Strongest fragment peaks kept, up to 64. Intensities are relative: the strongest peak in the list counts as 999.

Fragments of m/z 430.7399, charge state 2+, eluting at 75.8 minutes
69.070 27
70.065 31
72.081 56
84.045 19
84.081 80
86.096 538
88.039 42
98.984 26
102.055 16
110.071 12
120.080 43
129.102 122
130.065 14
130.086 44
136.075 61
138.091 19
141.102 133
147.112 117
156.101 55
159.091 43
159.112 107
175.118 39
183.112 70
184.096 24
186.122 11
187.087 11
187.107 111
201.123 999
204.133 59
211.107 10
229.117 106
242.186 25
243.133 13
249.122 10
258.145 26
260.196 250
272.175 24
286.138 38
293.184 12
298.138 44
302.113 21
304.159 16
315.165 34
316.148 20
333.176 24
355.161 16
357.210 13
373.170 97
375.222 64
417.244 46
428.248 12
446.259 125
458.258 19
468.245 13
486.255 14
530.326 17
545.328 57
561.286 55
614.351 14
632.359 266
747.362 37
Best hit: DLSVADLK - 0.90
Mods: none
Chemical formula: C37H65N9O14
Error: +0.2 ppm
Matched intensity: 77%
Measured neutral mass: 859.465 Da
Order taken from the database: D1-L2
Marked peaks:
72.08 → Imm-V
84.08 → Imm-K-NH3
86.10 → Imm-L/I
88.04 → a1
129.10 → y1-H2O
130.09 → y1-NH3
147.11 → y1
159.11 → int SV-CO
187.11 → int SV
201.12 → a2
211.11 → b2-H2O
229.12 → b2
242.19 → y2-H2O
258.15 → int SVA
260.20 → y2
286.14 → int VAD
298.14 → b3-H2O
316.15 → b3
357.21 → y3-H2O
373.17 → int SVAD
375.22 → y3
428.25 → y4-H2O
446.26 → y4
458.26 → a5
468.25 → b5-H2O
486.26 → b5
545.33 → y5
614.35 → y6-H2O
632.36 → y6

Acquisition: The sample under study is from Mytilus edulis. Sample details: material: digestive gland mitochondria; extract: phosphoprotein enrichment; treatment: normoxic control. The enzyme used for digestion was trypsin. Acquisition instrument: Q Exactive.